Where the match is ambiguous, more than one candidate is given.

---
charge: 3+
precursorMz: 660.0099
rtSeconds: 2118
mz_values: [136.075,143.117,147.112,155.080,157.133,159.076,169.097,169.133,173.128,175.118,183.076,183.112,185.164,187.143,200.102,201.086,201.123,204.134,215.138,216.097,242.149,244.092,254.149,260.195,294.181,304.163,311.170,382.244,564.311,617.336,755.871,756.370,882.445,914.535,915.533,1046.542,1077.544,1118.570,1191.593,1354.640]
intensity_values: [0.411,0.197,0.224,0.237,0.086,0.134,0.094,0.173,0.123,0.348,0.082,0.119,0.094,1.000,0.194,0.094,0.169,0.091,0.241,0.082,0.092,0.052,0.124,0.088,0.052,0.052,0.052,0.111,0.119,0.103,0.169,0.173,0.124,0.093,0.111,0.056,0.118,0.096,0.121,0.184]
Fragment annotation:
| m/z | ion |
|---|---|
| 136.075 | Y immonium |
| 147.112 | y1 |
| 155.080 | int GP |
| 187.143 | a2 |
| 215.138 | b2 |
| 216.097 | int QS |
| 254.149 | b3-H2O |
| 260.195 | y2 |
| 311.170 | int GPVG |
| 755.871 | y13²⁺ |
| 756.370 | y13²⁺ isotope |
| 882.445 | y16²⁺ |
| 1077.544 | y9 |
| 1191.593 | y10 |
| 1354.640 | y11 |
Candidate: TLGPVGVYNSEEEQSKLK
Match confidence: fairly confident, 90%
Other possibilities: none close
Backbone bonds with an ion: 7 of 17
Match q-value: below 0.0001
Protein match: Plastid lipid-associated protein/fibrillin conserved domain-containing protein (PTTT1_LOCUS33676, A0A8J9T7L4)
Order not fixed by the main ion series: T1-L2, G3-V5, G6-V7, S10-K16

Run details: Taxon: Phaeodactylum tricornutum. Experimental condition: material: cells. The peptides result from digestion with trypsin. Analysis was carried out on Q Exactive Plus.